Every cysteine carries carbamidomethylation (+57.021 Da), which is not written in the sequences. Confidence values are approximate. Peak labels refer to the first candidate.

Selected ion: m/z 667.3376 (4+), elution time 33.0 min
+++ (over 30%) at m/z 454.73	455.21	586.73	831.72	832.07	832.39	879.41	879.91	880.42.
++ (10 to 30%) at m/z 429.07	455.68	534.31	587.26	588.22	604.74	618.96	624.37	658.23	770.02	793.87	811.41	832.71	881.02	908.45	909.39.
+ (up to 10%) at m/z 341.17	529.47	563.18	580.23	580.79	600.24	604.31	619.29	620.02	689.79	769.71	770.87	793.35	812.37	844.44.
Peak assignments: y7+ 811.41, y8+ +P 908.45, y8++ 454.73, y23+++ 832.07, b5+ 600.24, b17++ 879.91, b17+++ 586.73, y7-H2O+ 793.35, y22+++ or b22-H2O+++ 770.02, y7+ isotope 812.37, y8+ isotope 909.39
First choice: TAWLQGGLAHKPAPEEAPPDEEPPK as its M+1 isotope
Confidence: 90%
Not ruled out: nothing close
Molecular formula: C120H181N31O38
Monoisotopic mass: 2664.3184 Da
Share of listed intensity explained: 47%
Bond coverage: 4 of 24
Precursor neutral mass: 2665.321 Da (M+1 peak)

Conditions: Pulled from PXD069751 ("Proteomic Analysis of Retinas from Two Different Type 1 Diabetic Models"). Species sampled: Mus musculus. Sample conditions: material: retina. Digestion enzyme: trypsin. Measured on Orbitrap Eclipse (CID). Fragment m/z values are accurate only to about 0.5.